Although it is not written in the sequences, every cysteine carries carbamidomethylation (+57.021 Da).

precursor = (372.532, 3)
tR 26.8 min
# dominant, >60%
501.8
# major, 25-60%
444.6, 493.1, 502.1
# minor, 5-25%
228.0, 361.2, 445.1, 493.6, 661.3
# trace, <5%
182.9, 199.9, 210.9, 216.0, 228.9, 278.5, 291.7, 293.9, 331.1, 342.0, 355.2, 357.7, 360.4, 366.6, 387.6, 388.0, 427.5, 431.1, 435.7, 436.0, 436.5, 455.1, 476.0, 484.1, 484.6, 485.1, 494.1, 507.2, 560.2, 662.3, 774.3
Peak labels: 431.1 y3; 560.2 y4; 661.3 y5; 331.1 y5^2; 774.3 y6; 387.6 y6^2; 444.6 y7^2; 501.8 y8^2; 342.0 b3; 455.1 b4; 493.6 y8-NH3^2; 228.0 b2 or b4^2; 366.6 parent-H2O^3; 662.3 y5 M+1
Ranking: {"INNLTEHFK": "very high"}
PTMs: none; Molecular formula: C50H78N14O15; Theoretical neutral mass: 1114.5771 Da; Bond coverage: 6 of 8; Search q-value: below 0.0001; Protein: Small ribosomal subunit protein uS15 (rpsO, B5ZW25)

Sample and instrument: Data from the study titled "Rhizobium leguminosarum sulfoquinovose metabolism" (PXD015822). The sample was obtained from Rhizobium cf. leguminosarum. The proteins were cleaved with trypsin. MS instrument: LTQ Orbitrap Elite | fragmentation: CID. Low-resolution MS/MS; allow 0.5 m/z on fragment masses.